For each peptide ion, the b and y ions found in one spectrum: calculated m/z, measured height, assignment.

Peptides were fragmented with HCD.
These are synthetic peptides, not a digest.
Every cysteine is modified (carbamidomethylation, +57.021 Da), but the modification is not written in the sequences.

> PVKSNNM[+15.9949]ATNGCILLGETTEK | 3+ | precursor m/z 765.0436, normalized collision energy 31
664.315(100) y6
777.399(93) y7
890.483(85) y8
1003.567(26) y9
478.251(24) y4
1220.619(22) y11
147.113(20) y1
645.782(17) b12^2+
377.203(15) y3
197.128(13) b2
565.767(7) b11^2+
607.293(7) y5
702.324(7) b13^2+
787.377(7) b7
1290.557(7) b12
1334.662(7) y12
276.155(4) y2
325.223(4) b3
537.256(4) b10^2+
959.461(4) b9
1435.710(4) y13

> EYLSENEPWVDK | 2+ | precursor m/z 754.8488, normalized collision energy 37
644.340(100) y5
293.113(55) b2
262.140(43) y2
361.208(39) y3
1103.500(24) y9
147.113(18) y1
547.287(14) y4
887.426(13) y7
1016.468(7) y8
773.383(6) y6
1216.584(5) y10
406.197(3) b3
444.217(2) y7^2+

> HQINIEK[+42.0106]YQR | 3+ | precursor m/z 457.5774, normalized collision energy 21
636.346(100) y4
493.252(88) b4
466.241(81) y3
606.336(67) b5
765.389(44) y5
735.378(21) b6
303.178(20) y2
318.677(17) y4^2+
247.130(14) b4^2+
175.119(13) y1
379.209(12) b3
266.125(10) b2
905.484(10) b7
383.198(9) y5^2+
439.740(9) y6^2+
453.246(9) b7^2+
233.624(7) y3^2+
303.672(7) b5^2+
878.473(5) y6
368.193(3) b6^2+

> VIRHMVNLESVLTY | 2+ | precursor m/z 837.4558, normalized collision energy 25
696.395(100) b12^2+
590.319(78) b10^2+
639.853(78) b11^2+
746.919(76) b13^2+
283.129(41) y2
1278.699(36) b11
546.803(32) b9^2+
182.081(24) y1
1391.783(24) b12
1092.598(17) b9
736.429(14) b6
396.213(13) y3
1179.630(10) b10
637.360(8) b5
482.281(6) b8^2+
850.472(6) b7
963.556(6) b8
369.261(5) b3

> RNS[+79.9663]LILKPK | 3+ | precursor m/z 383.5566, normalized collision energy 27
453.252(100) b7^2+
244.166(65) y2
485.345(60) y4
271.151(37) b2
598.429(18) y5
372.261(17) y3
243.176(7) y4^2+
438.150(5) b3
147.113(4) y1
299.718(4) y5^2+
664.318(4) b5
777.402(2) b6

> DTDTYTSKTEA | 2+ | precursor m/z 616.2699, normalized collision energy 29
217.082(100) b2
636.320(85) y6
433.157(68) b4
799.383(55) y7
535.272(45) y5
332.109(37) b3
1015.458(25) y9
448.240(24) y4
900.431(24) y8
320.145(12) y3
1013.442(10) b9
596.220(8) b5
697.268(6) b6
219.098(5) y2
571.746(3) b10^2+
1142.485(3) b10
456.701(2) b8^2+
507.225(2) b9^2+
784.300(2) b7
912.395(2) b8
450.719(1) y8^2+

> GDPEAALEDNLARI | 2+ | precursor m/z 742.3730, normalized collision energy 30
1014.558(100) y9
830.437(97) y7
943.521(91) y8
270.108(79) b3
399.151(70) b4
1085.595(58) y10
470.188(52) b5
541.225(45) b6
701.394(39) y6
586.367(36) y5
676.826(27) b13^2+
654.309(21) b7
1214.638(18) y11
359.240(15) y3
288.203(9) y2
472.324(9) y4
898.379(9) b9
783.352(6) b8

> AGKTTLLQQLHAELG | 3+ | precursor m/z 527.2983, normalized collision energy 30
696.386(100) b13^2+
572.340(65) b6
189.123(24) y2
685.424(24) b7
631.864(19) b12^2+
596.346(13) b11^2+
767.405(11) y7
459.256(10) b5
752.928(9) b14^2+
895.463(9) y8
358.208(8) b4
526.262(8) y5
257.161(7) b3
639.346(6) y6
813.483(5) b8
343.216(4) b7^2+
407.245(4) b8^2+
1054.625(4) b10
286.674(3) b6^2+
129.066(2) b2
941.541(2) b9
504.777(1) y9^2+
1008.547(1) y9

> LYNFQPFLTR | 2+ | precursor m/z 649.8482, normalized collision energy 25
633.372(100) y5
1022.542(51) y8
761.430(31) y6
908.499(26) y7
277.155(23) b2
391.198(23) b3
538.266(11) b4
666.325(10) b5
511.775(7) y8^2+
593.306(7) y9^2+
1023.530(7) b8
276.167(6) y2
1185.605(4) y9
175.119(3) y1
389.251(3) y3
536.319(2) y4
381.219(1) y6^2+
454.753(1) y7^2+

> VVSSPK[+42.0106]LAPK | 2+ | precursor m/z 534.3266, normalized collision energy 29
869.509(100) y8
199.144(39) b2
695.445(24) y6
348.226(15) y6^2+
244.166(13) y2
782.477(12) y7
315.203(7) y3
968.578(7) y9
147.113(5) y1
286.176(5) b3
391.742(3) y7^2+
428.287(3) y4
435.258(2) y8^2+
484.792(2) y9^2+

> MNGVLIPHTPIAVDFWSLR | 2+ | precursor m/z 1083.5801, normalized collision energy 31
1538.811(100) y13
1203.652(39) y10
708.383(18) y5
1304.700(14) y11
402.181(12) b4
769.909(11) y13^2+
515.265(10) b5
303.112(8) b3
1651.896(6) y14
1441.759(5) y12
993.515(4) y8
1764.979(4) y15
175.119(3) y1
246.091(3) b2
628.349(3) b6
823.410(3) y6
721.383(2) y12^2+
826.451(2) y14^2+
922.478(2) y7
963.508(2) b9
862.460(1) b8
1106.599(1) y9

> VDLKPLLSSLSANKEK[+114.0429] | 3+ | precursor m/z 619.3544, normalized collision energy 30
790.405(100) y6
703.373(34) y5
632.336(31) y4
953.567(22) b9
666.419(14) b6
779.503(14) b7
903.489(14) y7
215.103(12) b2
990.521(11) y8
518.293(9) y3
866.535(9) b8
1077.553(9) y9
395.706(8) y6^2+
452.248(6) y7^2+
700.891(6) y12^2+
878.994(6) y15^2+
328.187(5) b3
390.255(4) b7^2+
821.480(4) y14^2+
131.081(3) y1^2+
433.771(3) b8^2+
764.938(3) y13^2+
261.156(2) y1
352.190(2) y5^2+
456.282(2) b4
477.287(2) b9^2+
495.764(2) y8^2+
539.280(2) y9^2+
577.345(2) b11^2+
1066.651(2) b10
1400.774(2) y12
390.198(1) y2
1190.638(1) y10

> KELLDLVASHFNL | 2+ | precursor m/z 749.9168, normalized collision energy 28
684.370(100) b12^2+
627.348(72) b11^2+
553.814(67) b10^2+
688.341(54) y6
811.492(36) b7
599.340(33) b5
371.229(29) b3
1015.521(28) y9
617.304(27) y5
484.313(26) b4
530.272(26) y4
787.410(26) y7
712.424(22) b6
900.494(22) y8
1106.620(19) b10
1128.605(19) y10
1241.689(19) y11
393.213(18) y3
882.529(18) b8
969.562(18) b9
246.145(17) y2
258.145(17) b2
1370.731(11) y12
1253.689(7) b11
132.102(1) y1